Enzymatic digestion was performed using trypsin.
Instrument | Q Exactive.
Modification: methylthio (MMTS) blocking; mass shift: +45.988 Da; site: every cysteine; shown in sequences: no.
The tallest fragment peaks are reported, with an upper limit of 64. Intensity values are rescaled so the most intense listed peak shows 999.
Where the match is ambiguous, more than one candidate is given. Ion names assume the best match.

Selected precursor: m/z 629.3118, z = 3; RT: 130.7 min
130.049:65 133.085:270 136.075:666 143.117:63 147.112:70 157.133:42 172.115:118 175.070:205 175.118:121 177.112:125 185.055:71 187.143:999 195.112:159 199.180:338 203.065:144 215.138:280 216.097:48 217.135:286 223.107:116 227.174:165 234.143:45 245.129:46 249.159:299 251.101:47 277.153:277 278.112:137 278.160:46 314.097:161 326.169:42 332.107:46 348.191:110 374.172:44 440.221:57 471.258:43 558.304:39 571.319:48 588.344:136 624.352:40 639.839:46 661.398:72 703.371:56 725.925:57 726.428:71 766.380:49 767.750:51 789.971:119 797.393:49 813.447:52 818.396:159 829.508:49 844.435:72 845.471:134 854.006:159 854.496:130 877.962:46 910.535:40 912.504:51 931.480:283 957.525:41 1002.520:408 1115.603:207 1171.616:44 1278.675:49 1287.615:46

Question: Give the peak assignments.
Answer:
y1 +K: 147.112
y5: 588.344
y6 +D: 703.371
y7 +D: 818.396
y8 +L: 931.480
y9 +A: 1002.520
y10 +L: 1115.603
y10^2: 558.304
y11 +Y: 1278.675
y11^2: 639.839
b2 +DS: 203.065
b3 +E: 332.107
y5-NH3: 571.319
b2-H2O: 185.055
b3-H2O: 314.097
a2: 175.070
YLA internal: 348.191
imm(Y): 136.075

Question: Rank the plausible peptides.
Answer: DSEYLYLALDDDRLGK (99%)

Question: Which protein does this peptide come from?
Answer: rRNA biogenesis protein RRP5 (RRP5, Q05022), residues 444 to 459.

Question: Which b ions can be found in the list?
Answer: b2 and b3.